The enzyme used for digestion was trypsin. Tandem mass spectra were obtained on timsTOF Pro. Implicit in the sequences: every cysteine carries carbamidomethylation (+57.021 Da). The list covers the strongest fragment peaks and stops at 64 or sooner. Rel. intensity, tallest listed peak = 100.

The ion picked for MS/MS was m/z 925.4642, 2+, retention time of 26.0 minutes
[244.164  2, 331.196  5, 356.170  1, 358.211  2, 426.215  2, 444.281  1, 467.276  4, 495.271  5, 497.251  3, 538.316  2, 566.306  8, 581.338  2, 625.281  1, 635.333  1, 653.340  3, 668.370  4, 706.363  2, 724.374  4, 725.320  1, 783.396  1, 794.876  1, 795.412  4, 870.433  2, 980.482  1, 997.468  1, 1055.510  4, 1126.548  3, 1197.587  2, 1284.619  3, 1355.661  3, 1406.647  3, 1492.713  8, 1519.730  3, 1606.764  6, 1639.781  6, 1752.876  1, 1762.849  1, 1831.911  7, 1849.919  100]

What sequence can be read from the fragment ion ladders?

The precursor sits at m/z 925.4642 with charge 2+, so the neutral mass is 1848.914 Da.

y ladder (C-terminus first), start = water + proton (19.018):
y2 244.164: +225.146 = a gap (could be K + P, in either order)
y3 331.196: +87.032 = S
y4 444.281: +113.085 = L/I
y5 581.338: +137.057 = H
y6 668.370: +87.032 = S
y7 783.396: +115.026 = D
y8 870.433: +87.037 = S
y10 1055.510: +185.077 = a gap (could be A + N, or G + Q, in either order)
y11 1126.548: +71.038 = A
y12 1197.587: +71.039 = A
y13 1284.619: +87.032 = S
y14 1355.661: +71.042 = A
y15 1492.713: +137.052 = H
y16 1639.781: +147.068 = F
y17 1752.876: +113.095 = L/I
The whole peptide (MH+) lies 97.05 above the last y ion, matching P

b series from the N-terminal end, starting value H+ (1.007):
b(n) 358.211: +357.204 = a gap (residues unknown)
b(n) 495.271: +137.060 = H
b(n) 566.306: +71.035 = A
b(n) 653.340: +87.034 = S
b(n) 724.374: +71.034 = A
b(n) 795.412: +71.038 = A
b(n) 980.482: +185.070 = a gap (could be A + N, or G + Q, in either order)
b(n) 1406.647: +426.165 = a gap (residues unknown)
b(n) 1519.730: +113.083 = L/I
b(n) 1606.764: +87.034 = S
What is left from the last b ion to MH+ less water: 225.15 = a gap (could be K + P, in either order)

These singly charged ions give only part of the sequence: PLFHASAA(185.070 Da)SDSHLS(225.146 Da). L = Leu or Ile.

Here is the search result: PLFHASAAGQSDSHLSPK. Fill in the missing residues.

The gap of 185.070 is GQ, calculated 185.080.
The gap of 225.146 is PK, calculated 225.148.
Calculated mass 1848.912 Da; observed 1848.914 Da.

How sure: 0.99
Assigned peaks:
| m/z | ion |
|---|---|
| 244.164 | y2 |
| 331.196 | y3 |
| 356.170 | int. FHA |
| 358.211 | b3 |
| 444.281 | y4 |
| 467.276 | a4 |
| 495.271 | b4 |
| 538.316 | a5 |
| 566.306 | b5 |
| 581.338 | y5 |
| 635.333 | b6-H2O |
| 653.340 | b6 |
| 668.370 | y6 |
| 706.363 | b7-H2O |
| 724.374 | b7 |
| 783.396 | y7 |
| 794.876 | b16-H2O(2+) |
| 795.412 | b8 |
| 870.433 | y8 |
| 980.482 | b10 |
| 1055.510 | y10 |
| 1126.548 | y11 |
| 1197.587 | y12 |
| 1284.619 | y13 |
| 1355.661 | y14 |
| 1406.647 | b14 |
| 1492.713 | y15 |
| 1519.730 | b15 |
| 1606.764 | b16 |
| 1639.781 | y16 |
| 1752.876 | y17 |
| 1849.919 | precursor |